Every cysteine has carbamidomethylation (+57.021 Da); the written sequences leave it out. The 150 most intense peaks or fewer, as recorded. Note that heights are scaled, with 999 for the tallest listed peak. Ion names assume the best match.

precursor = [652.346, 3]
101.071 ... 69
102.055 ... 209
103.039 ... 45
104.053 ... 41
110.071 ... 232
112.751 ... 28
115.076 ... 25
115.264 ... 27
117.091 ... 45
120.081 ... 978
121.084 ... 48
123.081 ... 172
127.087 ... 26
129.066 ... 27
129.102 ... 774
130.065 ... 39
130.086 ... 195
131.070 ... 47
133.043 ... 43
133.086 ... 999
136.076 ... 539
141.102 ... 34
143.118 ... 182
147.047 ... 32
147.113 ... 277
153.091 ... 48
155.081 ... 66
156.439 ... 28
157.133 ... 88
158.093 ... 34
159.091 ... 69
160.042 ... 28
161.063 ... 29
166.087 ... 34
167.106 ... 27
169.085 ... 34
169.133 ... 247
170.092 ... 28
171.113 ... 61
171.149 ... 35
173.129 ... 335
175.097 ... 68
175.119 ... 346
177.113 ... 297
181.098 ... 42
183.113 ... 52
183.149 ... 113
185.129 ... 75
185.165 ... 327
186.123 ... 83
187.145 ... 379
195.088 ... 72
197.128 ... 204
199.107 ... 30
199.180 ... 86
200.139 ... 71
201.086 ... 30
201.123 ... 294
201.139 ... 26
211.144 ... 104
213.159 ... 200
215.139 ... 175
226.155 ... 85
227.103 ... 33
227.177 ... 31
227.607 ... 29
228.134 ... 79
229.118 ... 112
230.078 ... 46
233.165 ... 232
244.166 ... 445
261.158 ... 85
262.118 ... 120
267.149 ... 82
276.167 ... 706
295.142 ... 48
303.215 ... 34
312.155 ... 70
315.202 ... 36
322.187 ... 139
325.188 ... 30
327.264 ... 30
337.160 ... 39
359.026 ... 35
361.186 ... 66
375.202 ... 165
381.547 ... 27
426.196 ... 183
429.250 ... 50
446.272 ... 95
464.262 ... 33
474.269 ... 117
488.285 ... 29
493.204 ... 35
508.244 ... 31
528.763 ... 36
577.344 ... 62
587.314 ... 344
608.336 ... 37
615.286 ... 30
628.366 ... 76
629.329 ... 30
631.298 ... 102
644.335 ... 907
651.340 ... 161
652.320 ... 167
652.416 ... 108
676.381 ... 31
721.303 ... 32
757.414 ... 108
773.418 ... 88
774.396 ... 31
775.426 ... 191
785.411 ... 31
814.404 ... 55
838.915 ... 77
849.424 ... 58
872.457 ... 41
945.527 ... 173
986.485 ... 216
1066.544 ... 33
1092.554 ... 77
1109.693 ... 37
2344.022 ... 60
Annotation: 175.12: y1 | 276.17: y2 | 587.31: y5 | 644.34: y6 | 757.41: y7 | 986.49: y9 | 261.16: b2 | 375.20: b3 | 474.27: b4 | 773.42: b7 | 158.09: y1-NH3 | 1066.54: b10-H2O | 233.17: a2 | 446.27: a4 | 312.16: internal PVD | 361.19: internal FNV | 426.20: internal PVDN | 102.06: E immonium | 120.08: F immonium | 121.08: F immonium M+1
Call: IFNVLGEPVDNLGPVDTR
Confidence in the match: 0.99
Lower-ranked matches: -
Mods: none | Backbone bonds with an ion: 10 of 17 | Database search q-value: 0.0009 | From protein: ATP synthase subunit beta, chloroplastic (atpB, P19366) | Organism: Arabidopsis thaliana | Neutral mass: 1954.016 Da

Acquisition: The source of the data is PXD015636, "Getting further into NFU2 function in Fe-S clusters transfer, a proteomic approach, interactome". Organism of origin: Arabidopsis thaliana. Sample details: material: aerial tissues of seedlings; time: 2 weeks old; extract: anti-GFP co-immunoprecipitation after formaldehyde crosslinking. Digestion enzyme: trypsin. Instrument = Q Exactive. These are deconvoluted peaks, so an ion of higher charge, the precursor included, can appear at its 1+ m/z.